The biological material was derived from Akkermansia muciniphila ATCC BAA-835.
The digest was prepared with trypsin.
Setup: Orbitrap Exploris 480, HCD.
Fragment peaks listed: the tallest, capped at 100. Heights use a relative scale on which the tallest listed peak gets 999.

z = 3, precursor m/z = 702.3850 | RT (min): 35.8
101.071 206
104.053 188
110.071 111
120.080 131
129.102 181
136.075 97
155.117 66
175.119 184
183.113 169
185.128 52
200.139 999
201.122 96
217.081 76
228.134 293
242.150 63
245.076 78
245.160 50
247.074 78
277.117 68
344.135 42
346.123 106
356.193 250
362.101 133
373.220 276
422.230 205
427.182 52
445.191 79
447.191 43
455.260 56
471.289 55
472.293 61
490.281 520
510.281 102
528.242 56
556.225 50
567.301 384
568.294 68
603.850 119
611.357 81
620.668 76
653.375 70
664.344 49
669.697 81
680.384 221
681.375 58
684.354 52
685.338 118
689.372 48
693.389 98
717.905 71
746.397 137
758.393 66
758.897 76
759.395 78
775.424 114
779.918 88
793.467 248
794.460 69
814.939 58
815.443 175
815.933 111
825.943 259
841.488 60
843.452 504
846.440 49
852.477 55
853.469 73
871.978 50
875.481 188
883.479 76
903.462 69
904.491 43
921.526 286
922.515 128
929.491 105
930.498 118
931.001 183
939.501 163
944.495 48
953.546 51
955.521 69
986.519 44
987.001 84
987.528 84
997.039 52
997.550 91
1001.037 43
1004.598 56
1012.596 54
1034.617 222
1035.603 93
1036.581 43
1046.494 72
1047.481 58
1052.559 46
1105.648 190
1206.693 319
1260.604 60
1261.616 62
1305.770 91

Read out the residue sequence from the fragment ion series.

The 3+ precursor at m/z 702.3850 corresponds to a neutral mass of 2104.133 Da.

y ladder (C-terminus first), start = water + proton (19.018):
y1 175.119: +156.101 = R
y3 373.220: +198.101 = perhaps P + T (order unknown)
y4 510.281: +137.061 = H
y5 567.301: +57.020 = G
y6 680.384: +113.083 = L/I
y7 793.467: +113.083 = L/I
y8 921.526: +128.059 = Q
y9 1034.617: +113.091 = L/I
y10 1105.648: +71.031 = A
y11 1206.693: +101.045 = T
y12 1305.770: +99.077 = V
Delta mass, final y ion to intact peptide (MH+): 799.37 = an unread stretch

Start at 1.007 (a proton) and follow the b series from the N-terminus:
b2 228.134: +227.127 = perhaps A + R, or L/I + N, or Q + V (order unknown)
b3 356.193: +128.059 = Q
b4 455.260: +99.067 = V

Across the two ladders, b 455.260 to the complement of y 1305.770: 345.12 = an unread stretch

From these steps alone: [gap 227.127]QV[gap 345.12]VTALQLLGH[gap 198.101]R. Read L as L or I.

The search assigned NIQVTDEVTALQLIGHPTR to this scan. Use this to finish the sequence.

Gap 227.127 -> NI (227.127)
Gap 345.12 -> TDE (345.117)
Gap 198.101 -> PT (198.100)
The whole peptide comes to 2104.128 Da, against 2104.133 measured.

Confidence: 0.99
Fragment assignments: 175.119 y1 | 373.220 y3 | 510.281 y4 | 567.301 y5 | 680.384 y6 | 793.467 y7 | 921.526 y8 | 1034.617 y9 | 1105.648 y10 | 1206.693 y11 | 603.850 y11 2+ | 1305.770 y12 | 717.905 y13 2+ | 775.424 y14 2+ | 825.943 y15 2+ | 875.481 y16 2+ | 939.501 y17 2+ | 228.134 b2 | 356.193 b3 | 455.260 b4 | 904.491 y8-NH3 | 930.498 y17-H2O 2+ | 931.001 y17-NH3 2+ | 987.528 y18-NH3 2+ | 200.139 a2 | 183.113 int(VT-H2O) | 185.128 int(AL) | 201.122 int(VT) | 217.081 int(TD) | 242.150 int(IQ) | 245.076 int(DE) | 346.123 int(TDE) | 445.191 int(VTDE) | 101.071 imm. Q | 110.071 imm. H